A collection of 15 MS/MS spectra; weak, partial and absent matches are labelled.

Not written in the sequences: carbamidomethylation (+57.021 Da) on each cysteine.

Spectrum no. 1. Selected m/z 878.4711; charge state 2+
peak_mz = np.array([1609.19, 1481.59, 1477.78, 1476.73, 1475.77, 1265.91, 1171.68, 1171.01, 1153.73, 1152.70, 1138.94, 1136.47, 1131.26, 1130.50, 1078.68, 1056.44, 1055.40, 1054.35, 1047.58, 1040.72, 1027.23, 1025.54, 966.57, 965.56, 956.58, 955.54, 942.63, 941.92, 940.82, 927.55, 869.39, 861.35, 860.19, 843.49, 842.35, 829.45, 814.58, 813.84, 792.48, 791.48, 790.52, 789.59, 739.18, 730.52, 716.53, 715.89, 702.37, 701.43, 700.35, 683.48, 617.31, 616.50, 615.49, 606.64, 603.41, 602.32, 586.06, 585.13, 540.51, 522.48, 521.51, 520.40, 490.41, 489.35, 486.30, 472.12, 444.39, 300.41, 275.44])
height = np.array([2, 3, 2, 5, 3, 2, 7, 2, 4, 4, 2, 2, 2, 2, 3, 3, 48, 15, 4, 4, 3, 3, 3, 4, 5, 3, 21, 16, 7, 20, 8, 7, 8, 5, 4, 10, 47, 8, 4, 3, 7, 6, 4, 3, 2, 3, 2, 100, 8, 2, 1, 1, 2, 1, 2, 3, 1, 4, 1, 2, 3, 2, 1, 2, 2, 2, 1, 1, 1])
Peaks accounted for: {"y4+": 489.35, "y6+ +PD": 701.43, "y7+ +L": 814.58, "y8+ +L": 927.55, "y9+ +I": 1040.72, "y10+ +M": 1171.68, "b6+": 716.53, "b7+ +I": 829.45, "b8+ +L": 942.63, "b10+ +LP": 1152.70, "y6+ iso1": 702.37}
First choice: VADWIMILLPDDVQK, almost certain

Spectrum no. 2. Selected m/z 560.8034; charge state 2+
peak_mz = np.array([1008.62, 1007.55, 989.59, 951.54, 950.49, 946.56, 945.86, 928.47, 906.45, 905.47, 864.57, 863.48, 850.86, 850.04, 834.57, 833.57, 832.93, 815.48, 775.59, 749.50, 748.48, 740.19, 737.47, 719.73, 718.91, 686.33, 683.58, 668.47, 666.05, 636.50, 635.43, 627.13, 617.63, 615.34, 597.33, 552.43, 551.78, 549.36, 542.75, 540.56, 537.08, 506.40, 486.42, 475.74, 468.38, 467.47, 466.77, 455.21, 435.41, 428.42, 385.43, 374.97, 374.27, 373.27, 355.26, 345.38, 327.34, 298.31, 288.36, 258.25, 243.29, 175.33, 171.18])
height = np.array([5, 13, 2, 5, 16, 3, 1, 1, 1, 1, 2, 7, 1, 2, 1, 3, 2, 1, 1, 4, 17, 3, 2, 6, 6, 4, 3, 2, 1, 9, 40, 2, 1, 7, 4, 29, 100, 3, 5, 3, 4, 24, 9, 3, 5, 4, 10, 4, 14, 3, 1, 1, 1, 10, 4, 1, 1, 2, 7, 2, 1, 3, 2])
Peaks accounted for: {"y1+ +R": 175.33, "y2+ +I": 288.36, "y3+ +F": 435.41, "y4+ +A": 506.40, "y5+ +E": 635.43, "y6+ +L": 748.48, "y7+ +D": 863.48, "y8+ +S": 950.49, "y8++": 475.74, "y9+ +G": 1007.55, "b3+ +IGS": 258.25, "b4+ +D": 373.27, "b5+ +L": 486.42, "b6+ +E": 615.34, "b7+ +A": 686.33, "b8+ +F": 833.57, "b9+ +I": 946.56, "y8-H2O++": 466.77, "b4-H2O+": 355.26, "b5-H2O+": 468.38, "b6-H2O+": 597.33, "precursor-H2O++": 551.78, "b4+ iso1": 374.27, "y5+ iso1": 636.50, "y6+ iso1": 749.50, "b8+ iso1": 834.57, "y7+ iso1": 864.57, "y8+ iso1": 951.54, "y9+ iso1": 1008.62}
First choice: IGSDLEAFIR, almost certain

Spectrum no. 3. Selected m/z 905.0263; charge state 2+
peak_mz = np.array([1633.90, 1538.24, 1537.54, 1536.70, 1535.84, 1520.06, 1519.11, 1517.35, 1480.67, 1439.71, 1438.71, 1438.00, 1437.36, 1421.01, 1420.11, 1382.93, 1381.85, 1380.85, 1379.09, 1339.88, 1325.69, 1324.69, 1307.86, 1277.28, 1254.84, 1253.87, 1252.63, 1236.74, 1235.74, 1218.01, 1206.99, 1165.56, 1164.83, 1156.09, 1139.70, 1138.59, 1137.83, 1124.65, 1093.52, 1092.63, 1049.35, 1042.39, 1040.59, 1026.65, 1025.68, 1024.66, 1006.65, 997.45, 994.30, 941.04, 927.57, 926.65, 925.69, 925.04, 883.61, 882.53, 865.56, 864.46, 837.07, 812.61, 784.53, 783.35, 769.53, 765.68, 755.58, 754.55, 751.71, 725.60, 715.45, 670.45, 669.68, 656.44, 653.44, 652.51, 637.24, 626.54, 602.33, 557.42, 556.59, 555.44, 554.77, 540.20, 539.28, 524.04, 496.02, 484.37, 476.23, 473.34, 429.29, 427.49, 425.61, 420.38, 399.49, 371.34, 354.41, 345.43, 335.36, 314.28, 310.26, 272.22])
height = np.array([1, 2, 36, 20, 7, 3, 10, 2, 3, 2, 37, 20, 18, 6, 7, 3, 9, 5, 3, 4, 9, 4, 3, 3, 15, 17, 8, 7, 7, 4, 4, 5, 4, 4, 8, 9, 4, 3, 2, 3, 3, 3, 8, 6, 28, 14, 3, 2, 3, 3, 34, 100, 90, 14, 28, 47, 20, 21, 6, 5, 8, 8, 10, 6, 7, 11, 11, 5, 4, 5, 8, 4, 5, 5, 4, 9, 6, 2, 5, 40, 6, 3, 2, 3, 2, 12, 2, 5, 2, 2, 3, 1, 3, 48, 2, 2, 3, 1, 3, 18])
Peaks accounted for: {"y2+ +PR": 272.22, "y3+ +V": 371.34, "y4+ +L": 484.37, "y5+ +A": 555.44, "y6+ +A": 626.54, "y7+ +V": 725.60, "y8+ +S": 812.61, "y9+ +D": 927.57, "y10+ +I": 1040.59, "y12+ +IV": 1252.63, "b7+": 670.45, "b8+ +V": 769.53, "b9+ +I": 882.53, "b14+": 1325.69, "b15+ +L": 1438.71, "y12-NH3+": 1235.74, "b6-H2O+": 539.28, "b7-H2O+": 652.51, "b9-H2O+": 864.46, "b14-H2O+": 1307.86, "y5+ iso1": 556.59, "b9+ iso1": 883.61, "b15+ iso1": 1439.71}
First choice: SAAVDLIVIDSVAALVPR, almost certain

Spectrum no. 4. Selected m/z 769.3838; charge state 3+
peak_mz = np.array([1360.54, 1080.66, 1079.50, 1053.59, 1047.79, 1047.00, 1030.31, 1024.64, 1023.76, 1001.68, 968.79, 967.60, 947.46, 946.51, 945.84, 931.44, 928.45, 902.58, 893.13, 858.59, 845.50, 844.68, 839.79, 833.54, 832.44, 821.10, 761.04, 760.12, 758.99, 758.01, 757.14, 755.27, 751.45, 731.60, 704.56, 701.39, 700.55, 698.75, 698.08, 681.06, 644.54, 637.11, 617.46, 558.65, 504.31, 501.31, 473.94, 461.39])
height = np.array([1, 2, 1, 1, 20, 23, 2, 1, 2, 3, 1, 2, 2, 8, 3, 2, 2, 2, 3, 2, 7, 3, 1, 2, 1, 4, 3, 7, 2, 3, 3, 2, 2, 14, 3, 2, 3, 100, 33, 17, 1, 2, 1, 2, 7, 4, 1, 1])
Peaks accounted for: {"y4+": 504.31, "y6+ +SL": 704.56, "y9+ +PAE": 1001.68, "y9++": 501.31, "y12++ +PFD": 681.06, "y13++ +T": 731.60, "b8+": 845.50, "b9+ +T": 946.51, "b20++": 1080.66, "b9-H2O+": 928.45, "b17-H2O++": 893.13, "b9+ iso1": 947.46}
First choice: TQAQVDAMTPFDPAESLPFIK, highly likely

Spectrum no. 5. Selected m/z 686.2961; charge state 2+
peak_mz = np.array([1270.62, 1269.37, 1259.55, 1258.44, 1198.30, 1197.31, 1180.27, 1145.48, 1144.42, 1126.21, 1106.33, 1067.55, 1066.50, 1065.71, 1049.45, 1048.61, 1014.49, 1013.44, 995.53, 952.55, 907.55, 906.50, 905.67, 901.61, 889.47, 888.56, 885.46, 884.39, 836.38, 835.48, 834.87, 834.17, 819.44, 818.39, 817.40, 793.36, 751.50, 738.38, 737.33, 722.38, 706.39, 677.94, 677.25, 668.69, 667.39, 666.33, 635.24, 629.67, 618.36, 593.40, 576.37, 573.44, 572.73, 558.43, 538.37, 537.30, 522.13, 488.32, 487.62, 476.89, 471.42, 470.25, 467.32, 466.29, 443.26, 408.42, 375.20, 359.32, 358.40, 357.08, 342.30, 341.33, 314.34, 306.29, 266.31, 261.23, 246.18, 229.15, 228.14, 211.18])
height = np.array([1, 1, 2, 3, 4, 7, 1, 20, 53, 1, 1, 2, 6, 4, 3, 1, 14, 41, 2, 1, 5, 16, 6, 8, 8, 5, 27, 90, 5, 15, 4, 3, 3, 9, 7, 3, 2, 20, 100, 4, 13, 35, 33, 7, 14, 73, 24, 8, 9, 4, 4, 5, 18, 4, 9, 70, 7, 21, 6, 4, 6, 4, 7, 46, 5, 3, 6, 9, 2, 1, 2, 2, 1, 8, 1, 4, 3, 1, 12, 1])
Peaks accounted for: {"y2+ +MR": 306.29, "y3+ +C": 466.29, "y4+ +A": 537.30, "y5+ +E": 666.33, "y6+ +A": 737.33, "y7+ +F": 884.39, "y8+ +E": 1013.44, "y9+ +M": 1144.42, "y9++": 572.73, "b2+ +IN": 228.14, "b3+ +M": 359.32, "b4+ +E": 488.32, "b5+ +F": 635.24, "b6+ +A": 706.39, "b7+ +E": 835.48, "b8+ +A": 906.50, "b9+ +C": 1066.50, "b2-NH3+": 211.18, "b4-H2O+": 470.25, "b5-NH3+": 618.36, "b7-H2O+": 817.40, "b7-NH3+": 818.39, "b8-H2O+": 888.56, "b8-NH3+": 889.47, "b9-NH3+": 1049.45, "precursor-H2O++": 677.25, "y3+ iso1": 467.32, "y4+ iso1": 538.37, "y5+ iso1": 667.39, "y6+ iso1": 738.38, "b7-NH3+ iso1": 819.44, "b7+ iso1": 836.38, "y7+ iso1": 885.46, "b8+ iso1": 907.55, "y8+ iso1": 1014.49, "b9+ iso1": 1067.55, "y9+ iso1": 1145.48}
First choice: INMEFAEACMR, almost certain

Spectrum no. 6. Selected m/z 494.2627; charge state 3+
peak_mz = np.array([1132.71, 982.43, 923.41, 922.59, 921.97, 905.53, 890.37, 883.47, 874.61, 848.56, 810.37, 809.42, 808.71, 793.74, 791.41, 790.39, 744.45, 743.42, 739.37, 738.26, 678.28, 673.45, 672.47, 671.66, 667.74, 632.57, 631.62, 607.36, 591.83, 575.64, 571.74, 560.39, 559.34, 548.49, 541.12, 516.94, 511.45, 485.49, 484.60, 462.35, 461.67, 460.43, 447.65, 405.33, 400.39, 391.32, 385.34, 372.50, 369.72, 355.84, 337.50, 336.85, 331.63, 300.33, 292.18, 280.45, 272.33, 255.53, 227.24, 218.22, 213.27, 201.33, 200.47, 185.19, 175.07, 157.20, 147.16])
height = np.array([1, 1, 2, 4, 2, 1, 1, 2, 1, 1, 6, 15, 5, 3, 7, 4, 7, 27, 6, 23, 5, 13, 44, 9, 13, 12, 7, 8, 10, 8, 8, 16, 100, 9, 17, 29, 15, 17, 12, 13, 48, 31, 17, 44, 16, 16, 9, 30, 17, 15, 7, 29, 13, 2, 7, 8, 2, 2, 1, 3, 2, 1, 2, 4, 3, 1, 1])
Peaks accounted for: {"y2+ +AK": 218.22, "y4+ +EL": 460.43, "y5+ +V": 559.34, "y5++": 280.45, "y6+ +L": 672.47, "y6++": 336.85, "y7+ +A": 743.42, "y7++": 372.50, "y8+ +M": 874.61, "b2+ +YK": 292.18, "b5+ +EDA": 607.36, "b6+ +M": 738.26, "b6++": 369.72, "b7+ +A": 809.42, "b7++": 405.33, "b8+ +L": 922.59, "b8++": 461.67, "b9++ +V": 511.45, "b10++ +E": 575.64, "b11++ +L": 632.57, "b12++ +A": 667.74, "b7-H2O+": 791.41, "y5+ iso1": 560.39, "y6+ iso1": 673.45, "b6+ iso1": 739.37, "y7+ iso1": 744.45, "b7+ iso1": 810.37, "b8+ iso1": 923.41}
First choice: YKEDAMALVELAK, almost certain

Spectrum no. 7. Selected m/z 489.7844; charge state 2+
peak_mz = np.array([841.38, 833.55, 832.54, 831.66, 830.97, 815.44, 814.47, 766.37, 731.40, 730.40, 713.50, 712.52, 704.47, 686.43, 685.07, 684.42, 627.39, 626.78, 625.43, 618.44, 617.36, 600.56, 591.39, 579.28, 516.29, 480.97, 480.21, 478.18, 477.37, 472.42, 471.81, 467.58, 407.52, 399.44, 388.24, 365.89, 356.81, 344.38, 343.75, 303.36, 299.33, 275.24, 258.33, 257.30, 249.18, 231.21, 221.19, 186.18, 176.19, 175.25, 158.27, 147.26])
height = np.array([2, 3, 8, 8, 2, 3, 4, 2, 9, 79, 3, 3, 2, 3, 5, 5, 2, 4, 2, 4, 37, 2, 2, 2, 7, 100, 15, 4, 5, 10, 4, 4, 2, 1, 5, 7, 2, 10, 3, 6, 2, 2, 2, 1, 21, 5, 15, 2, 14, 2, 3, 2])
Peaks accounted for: {"y2+ +QK": 275.24, "y3+ +L": 388.24, "y4+ +Q": 516.29, "y5+ +T": 617.36, "y6+ +L": 730.40, "y6++": 365.89, "y7+ +T": 831.66, "b2+ +FT": 249.18, "b5+ +LTQ": 591.39, "b6+ +L": 704.47, "b7+ +Q": 832.54, "y6-H2O+": 712.52, "y6-NH3+": 713.50, "b2-H2O+": 231.21, "b6-H2O+": 686.43, "a2+": 221.19, "precursor-H2O++": 480.97, "y5+ iso1": 618.44, "y6+ iso1": 731.40, "b7+ iso1": 833.55}
First choice: FTLTQLQK, almost certain

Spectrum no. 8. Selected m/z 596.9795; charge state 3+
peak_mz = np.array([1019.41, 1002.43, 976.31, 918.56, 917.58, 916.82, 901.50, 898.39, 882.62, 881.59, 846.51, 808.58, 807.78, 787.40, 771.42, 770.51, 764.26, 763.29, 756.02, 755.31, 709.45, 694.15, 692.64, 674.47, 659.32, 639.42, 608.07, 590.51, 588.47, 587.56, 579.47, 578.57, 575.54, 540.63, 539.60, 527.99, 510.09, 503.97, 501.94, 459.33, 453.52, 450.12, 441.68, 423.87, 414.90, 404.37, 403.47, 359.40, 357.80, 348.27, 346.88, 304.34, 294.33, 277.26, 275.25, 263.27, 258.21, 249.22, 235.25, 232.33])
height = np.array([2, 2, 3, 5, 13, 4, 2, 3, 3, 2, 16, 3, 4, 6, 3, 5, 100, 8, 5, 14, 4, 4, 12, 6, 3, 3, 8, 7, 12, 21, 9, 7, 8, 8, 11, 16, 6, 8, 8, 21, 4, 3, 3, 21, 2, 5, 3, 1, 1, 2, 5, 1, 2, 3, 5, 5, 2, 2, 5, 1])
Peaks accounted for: {"y5+": 659.32, "y7+ +NQ": 901.50, "y10++ +VIT": 608.07, "y14++": 764.26, "b2+ +YV": 263.27, "b7+": 674.47, "y14-H2O++ or y14-NH3++": 755.31}
First choice: YVPSGAVITNQQQVER, almost certain

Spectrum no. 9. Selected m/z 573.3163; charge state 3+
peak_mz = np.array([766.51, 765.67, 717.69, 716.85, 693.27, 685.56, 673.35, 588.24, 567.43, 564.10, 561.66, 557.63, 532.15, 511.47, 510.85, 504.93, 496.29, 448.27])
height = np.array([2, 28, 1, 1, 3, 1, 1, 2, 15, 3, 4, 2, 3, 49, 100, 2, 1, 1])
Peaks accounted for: {"y10++": 532.15, "y11++ +I": 588.24, "y15++": 765.67, "y15+++": 510.85, "precursor-H2O+++": 567.43}
First choice: STPSGLIAPHGGQLINR, highly likely

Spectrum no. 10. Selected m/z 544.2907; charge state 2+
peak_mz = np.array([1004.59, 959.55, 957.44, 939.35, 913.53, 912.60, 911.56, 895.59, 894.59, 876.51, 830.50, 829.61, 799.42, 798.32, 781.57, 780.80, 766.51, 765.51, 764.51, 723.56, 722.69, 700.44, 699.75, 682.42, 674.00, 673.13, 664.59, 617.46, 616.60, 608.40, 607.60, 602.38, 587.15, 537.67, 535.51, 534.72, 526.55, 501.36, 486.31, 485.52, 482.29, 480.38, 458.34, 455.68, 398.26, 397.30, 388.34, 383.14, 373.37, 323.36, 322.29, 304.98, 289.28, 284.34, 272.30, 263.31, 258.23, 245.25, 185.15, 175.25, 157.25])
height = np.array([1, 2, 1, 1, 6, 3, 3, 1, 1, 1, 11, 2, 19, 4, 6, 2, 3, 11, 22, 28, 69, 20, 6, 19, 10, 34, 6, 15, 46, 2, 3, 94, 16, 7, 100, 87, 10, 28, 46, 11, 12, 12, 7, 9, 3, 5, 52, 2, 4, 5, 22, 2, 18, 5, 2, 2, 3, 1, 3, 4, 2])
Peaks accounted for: {"y1+ +R": 175.25, "y2+ +N": 289.28, "y3+ +V": 388.34, "y4+ +I": 501.36, "y5+ +T": 602.38, "y7+ +DI": 830.50, "y8++ +E": 480.38, "b3+ +GAE": 258.23, "b5+ +DI": 486.31, "b7+ +TI": 700.44, "b8+ +V": 799.42, "b9+ +N": 913.53, "y2-NH3+": 272.30, "b7-H2O+": 682.42, "b8-H2O+": 781.57, "a5+": 458.34, "precursor-H2O++": 535.51}
First choice: GAEDITIVNR, almost certain

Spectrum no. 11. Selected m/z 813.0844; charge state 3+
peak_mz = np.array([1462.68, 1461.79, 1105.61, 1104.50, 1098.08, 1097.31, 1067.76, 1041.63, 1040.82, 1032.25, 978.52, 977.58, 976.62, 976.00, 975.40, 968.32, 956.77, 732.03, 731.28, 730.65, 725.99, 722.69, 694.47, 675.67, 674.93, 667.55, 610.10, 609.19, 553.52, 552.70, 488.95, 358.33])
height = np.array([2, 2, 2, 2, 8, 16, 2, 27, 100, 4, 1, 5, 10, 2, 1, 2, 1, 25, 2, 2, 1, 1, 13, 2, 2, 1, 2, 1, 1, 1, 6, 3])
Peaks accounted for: {"y9++": 488.95, "y19++": 1040.82, "y19+++": 694.47, "y20++ +I": 1097.31, "b3+ +MII": 358.33, "b13+": 1461.79, "y9+ or a9+": 976.62}
First choice: MIIPANINHTNLEPMCIGIASK, highly likely

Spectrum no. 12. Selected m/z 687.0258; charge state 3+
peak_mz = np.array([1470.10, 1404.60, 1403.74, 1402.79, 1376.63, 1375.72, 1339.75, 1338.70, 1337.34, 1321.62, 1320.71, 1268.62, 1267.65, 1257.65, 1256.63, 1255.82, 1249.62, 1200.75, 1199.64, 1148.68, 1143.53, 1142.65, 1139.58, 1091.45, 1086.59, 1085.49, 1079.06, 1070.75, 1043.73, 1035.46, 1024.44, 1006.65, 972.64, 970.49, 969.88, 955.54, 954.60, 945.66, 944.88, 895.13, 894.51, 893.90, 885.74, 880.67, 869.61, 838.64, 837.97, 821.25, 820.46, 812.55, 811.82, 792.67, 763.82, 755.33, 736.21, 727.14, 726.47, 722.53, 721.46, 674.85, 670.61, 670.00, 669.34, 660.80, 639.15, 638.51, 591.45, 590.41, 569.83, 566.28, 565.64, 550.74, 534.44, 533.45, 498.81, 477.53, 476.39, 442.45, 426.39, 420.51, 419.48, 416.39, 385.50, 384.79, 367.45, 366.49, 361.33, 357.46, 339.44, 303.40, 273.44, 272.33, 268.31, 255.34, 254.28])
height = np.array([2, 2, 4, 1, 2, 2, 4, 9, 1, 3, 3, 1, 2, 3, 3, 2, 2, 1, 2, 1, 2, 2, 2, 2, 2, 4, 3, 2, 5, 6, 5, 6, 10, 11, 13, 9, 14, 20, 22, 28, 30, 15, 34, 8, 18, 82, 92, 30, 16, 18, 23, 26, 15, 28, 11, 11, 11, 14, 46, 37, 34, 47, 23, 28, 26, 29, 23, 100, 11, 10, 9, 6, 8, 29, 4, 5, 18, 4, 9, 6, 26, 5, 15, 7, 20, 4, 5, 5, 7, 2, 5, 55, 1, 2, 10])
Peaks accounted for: {"y3+ +FPR": 419.48, "y4+ +G": 476.39, "y5+ +G": 533.45, "y6+ +G": 590.41, "y7+ +M": 721.46, "y7++": 361.33, "y11+": 1148.68, "y12+ +T": 1249.62, "y17++": 837.97, "b4+": 385.50, "b14++": 670.00, "b18++": 821.25, "b4-H2O+": 367.45, "b11-H2O+": 1006.65, "b3-H2O+ or y2-H2O+": 254.28, "y2+ or b3+": 272.33, "b19-H2O++ or y18-H2O++": 885.74, "b19++ or y18++": 894.51, "y3+ iso1": 420.51, "y4+ iso1": 477.53, "y5+ iso1": 534.44, "y6+ iso1": 591.45, "y7+ iso1": 722.53}
First choice: VATIPSGALTLDQAMGGGFPR, almost certain

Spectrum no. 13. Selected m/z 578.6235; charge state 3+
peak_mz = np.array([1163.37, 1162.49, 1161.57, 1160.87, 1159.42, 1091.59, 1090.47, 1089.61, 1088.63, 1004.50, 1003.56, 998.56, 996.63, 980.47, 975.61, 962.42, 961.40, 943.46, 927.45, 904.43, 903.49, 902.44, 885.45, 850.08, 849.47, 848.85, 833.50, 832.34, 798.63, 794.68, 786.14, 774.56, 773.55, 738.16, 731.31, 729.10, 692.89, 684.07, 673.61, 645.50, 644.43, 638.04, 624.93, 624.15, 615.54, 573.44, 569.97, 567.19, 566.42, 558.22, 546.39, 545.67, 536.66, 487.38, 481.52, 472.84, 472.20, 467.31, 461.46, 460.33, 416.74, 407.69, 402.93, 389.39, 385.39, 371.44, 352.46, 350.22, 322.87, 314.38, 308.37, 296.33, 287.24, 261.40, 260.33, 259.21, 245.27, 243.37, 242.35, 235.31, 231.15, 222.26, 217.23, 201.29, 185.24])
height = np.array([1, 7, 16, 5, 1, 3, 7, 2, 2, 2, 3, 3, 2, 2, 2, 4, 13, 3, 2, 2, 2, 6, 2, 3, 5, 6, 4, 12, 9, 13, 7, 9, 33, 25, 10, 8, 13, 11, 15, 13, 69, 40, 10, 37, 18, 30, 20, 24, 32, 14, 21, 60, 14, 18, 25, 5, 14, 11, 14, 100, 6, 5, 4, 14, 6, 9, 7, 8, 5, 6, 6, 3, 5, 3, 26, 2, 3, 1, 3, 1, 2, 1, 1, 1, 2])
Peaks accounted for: {"y2+ +IK": 260.33, "y3+ +E": 389.39, "y4+ +A": 460.33, "y5+ +I": 573.44, "y5++": 287.24, "y6+ +A": 644.43, "y6++": 322.87, "y7+ +E": 773.55, "y8+ +E": 902.44, "y9+ +T": 1003.56, "y11++ +PF": 624.15, "y12++ +H": 692.89, "b2+ +YW": 350.22, "b3+ +H": 487.38, "b5+ +PF": 731.31, "b6+ +T": 832.34, "b6++": 416.74, "b7+ +E": 961.40, "b7++": 481.52, "b8+ +E": 1090.47, "b8++": 545.67, "b9+ +A": 1161.57, "b10++ +I": 638.04, "b11++ +A": 673.61, "b12++ +E": 738.16, "b13++ +I": 794.68, "y2-H2O+": 242.35, "y11-H2O++": 615.54, "y12-H2O++": 684.07, "b7-H2O+": 943.46, "b7-H2O++": 472.20, "b12-H2O++": 729.10, "y4+ iso1": 461.46, "y6+ iso1": 645.50, "y7+ iso1": 774.56, "b6+ iso1": 833.50, "y8+ iso1": 903.49, "b7+ iso1": 962.42, "y9+ iso1": 1004.50, "b8+ iso1": 1091.59, "b9+ iso1": 1162.49}
First choice: YWHPFTEEAIAEIK, almost certain

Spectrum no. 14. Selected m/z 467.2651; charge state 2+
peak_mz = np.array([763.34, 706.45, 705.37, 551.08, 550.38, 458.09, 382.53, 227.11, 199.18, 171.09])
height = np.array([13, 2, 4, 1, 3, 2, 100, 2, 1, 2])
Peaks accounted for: {"y7+": 763.34, "y7++": 382.53, "b2+ +VA": 171.09}
First choice: VAPAFGLMK, about even

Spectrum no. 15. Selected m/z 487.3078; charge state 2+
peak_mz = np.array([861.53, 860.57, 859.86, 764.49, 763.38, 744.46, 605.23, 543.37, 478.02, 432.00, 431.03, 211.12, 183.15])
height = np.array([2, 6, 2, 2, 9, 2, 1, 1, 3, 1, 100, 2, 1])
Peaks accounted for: {"y7+": 763.38, "y8+ +P": 860.57, "b2+ +IP": 211.12, "a2+": 183.15, "y8++ or b4+": 431.03, "precursor-H2O++": 478.02, "y7+ iso1": 764.49, "y8+ iso1": 861.53}
First choice: IPGYLAVLK, highly likely

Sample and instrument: Organisms in this study: Synechococcus sp. and Picosynechococcus sp. PCC 7002. Proteins were digested with trypsin. The experiment used Q Exactive HF-X as its mass spectrometer. Fragment m/z values are accurate only to about 0.5.